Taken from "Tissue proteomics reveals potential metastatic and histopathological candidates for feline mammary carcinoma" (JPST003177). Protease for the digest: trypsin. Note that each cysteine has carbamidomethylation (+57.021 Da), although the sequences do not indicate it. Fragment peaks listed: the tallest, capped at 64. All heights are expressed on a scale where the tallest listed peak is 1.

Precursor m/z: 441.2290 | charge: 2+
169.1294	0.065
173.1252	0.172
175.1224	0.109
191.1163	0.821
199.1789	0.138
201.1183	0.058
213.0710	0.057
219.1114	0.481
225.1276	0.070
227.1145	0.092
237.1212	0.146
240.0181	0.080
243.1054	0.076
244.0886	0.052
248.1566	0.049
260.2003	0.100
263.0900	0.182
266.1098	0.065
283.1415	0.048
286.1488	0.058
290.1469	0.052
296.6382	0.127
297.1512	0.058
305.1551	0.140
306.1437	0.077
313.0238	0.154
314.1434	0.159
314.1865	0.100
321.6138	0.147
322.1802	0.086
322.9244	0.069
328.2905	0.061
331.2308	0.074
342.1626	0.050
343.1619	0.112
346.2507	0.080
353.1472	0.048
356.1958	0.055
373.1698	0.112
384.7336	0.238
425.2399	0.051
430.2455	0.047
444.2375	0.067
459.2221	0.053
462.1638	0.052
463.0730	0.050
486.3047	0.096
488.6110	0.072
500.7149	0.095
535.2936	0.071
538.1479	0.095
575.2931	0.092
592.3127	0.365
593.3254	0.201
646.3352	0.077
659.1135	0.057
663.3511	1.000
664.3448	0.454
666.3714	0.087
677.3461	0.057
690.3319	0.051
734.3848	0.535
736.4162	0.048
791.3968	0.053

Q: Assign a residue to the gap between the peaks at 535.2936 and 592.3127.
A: Peak-to-peak difference 57.0191; matches glycine (G), residue mass 57.0215.

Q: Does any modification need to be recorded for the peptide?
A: No reportable modification.

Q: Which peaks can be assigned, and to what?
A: 322.1802 y2; 535.2936 y4; 592.3127 y5; 663.3511 y6; 734.3848 y7; 219.1114 b2; 290.1469 b3; 305.1551 y2-NH3; 575.2931 y5-NH3; 646.3352 y6-NH3; 191.1163 a2; 243.1054 internal-AGN; 314.1434 internal-AAGN

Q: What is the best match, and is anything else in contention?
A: FAAGNVFR - 99%

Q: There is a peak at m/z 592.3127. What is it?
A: That peak, m/z 592.3127, is y5: the last 5 residues (GNVFR), charge 1+.

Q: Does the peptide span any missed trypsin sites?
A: Zero.

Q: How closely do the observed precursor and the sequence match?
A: Theoretical m/z 441.2350; mass error -13.7 ppm.